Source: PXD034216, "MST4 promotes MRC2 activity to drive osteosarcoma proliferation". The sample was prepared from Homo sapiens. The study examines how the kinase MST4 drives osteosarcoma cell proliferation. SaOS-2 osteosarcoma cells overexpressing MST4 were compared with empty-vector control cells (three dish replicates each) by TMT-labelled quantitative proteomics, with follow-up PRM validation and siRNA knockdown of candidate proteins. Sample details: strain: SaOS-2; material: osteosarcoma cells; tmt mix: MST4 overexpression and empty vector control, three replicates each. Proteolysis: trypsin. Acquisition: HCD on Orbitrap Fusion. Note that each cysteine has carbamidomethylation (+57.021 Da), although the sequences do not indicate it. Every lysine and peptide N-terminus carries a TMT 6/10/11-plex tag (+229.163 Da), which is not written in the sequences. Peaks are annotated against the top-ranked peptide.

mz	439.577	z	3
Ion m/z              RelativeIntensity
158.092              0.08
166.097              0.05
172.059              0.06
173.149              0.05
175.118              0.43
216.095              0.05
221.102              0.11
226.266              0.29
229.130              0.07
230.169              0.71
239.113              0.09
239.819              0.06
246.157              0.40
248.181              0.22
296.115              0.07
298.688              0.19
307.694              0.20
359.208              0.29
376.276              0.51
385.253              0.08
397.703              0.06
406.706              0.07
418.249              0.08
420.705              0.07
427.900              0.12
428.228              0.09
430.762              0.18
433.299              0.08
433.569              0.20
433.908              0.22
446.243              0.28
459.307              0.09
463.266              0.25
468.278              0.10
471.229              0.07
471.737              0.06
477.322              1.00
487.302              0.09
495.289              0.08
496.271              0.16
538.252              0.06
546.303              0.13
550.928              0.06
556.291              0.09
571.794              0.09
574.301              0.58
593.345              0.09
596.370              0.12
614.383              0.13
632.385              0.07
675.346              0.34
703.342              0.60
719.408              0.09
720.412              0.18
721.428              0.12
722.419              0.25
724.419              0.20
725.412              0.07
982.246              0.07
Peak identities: y1 +K at 376.276, y2 +T at 477.322, y3 +H at 614.383, y3++ at 307.694, b1 +E at 359.208, b2 +S at 446.243, b3 +Q at 574.301, b4 +E at 703.342, b5++ +H at 420.705, b6++ +T at 471.229, y2-H2O at 459.307, y3-H2O at 596.370, y3-H2O++ at 298.688, y4-H2O at 725.412, b2-H2O at 428.228, b3-H2O at 556.291, a2 at 418.249, a3 at 546.303, a4 at 675.346, p-H2O+++ at 433.569, int(SQ) at 216.095, int(HT-H2O) at 221.102, int(HT) at 239.113, whole tag at 230.169, p-H2O+++ 13C at 433.908
Likeliest peptide: ESQEHTK
Match confidence: almost certain, 99%
Not ruled out: nothing close
Modified residues: only the fixed ones; Formula: C50[13C]8H95N13[15N]2O19; Explained intensity: 59%; Bond coverage: 6 of 6; From protein: Phosphorylated adapter RNA export protein (PHAX, Q9H814)